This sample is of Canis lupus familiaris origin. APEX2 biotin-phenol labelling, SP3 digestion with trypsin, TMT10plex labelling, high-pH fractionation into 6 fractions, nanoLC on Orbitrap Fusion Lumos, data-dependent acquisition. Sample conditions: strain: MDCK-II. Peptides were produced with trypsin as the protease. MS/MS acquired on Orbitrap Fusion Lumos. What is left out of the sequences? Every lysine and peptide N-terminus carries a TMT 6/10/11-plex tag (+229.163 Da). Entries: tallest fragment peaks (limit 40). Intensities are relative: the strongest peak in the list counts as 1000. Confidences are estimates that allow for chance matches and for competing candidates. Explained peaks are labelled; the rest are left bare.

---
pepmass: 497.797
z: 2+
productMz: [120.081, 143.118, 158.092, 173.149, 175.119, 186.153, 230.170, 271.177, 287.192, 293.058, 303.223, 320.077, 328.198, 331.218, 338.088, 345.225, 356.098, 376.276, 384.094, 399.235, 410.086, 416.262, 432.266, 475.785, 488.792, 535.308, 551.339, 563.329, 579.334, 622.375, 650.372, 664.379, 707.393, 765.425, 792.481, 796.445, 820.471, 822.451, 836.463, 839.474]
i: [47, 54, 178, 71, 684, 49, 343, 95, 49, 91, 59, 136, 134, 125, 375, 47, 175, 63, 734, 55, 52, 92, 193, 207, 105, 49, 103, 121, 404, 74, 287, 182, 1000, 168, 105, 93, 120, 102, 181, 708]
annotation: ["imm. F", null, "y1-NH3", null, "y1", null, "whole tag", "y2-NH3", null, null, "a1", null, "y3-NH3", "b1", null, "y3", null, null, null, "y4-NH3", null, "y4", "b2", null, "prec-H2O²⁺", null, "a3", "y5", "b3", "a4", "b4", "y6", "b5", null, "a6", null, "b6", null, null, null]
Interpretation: TTFAGLR (near certain)
Share of listed intensity explained: 58%; Bonds covered: 6 of 6; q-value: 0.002; Precursor neutral mass: 993.579 Da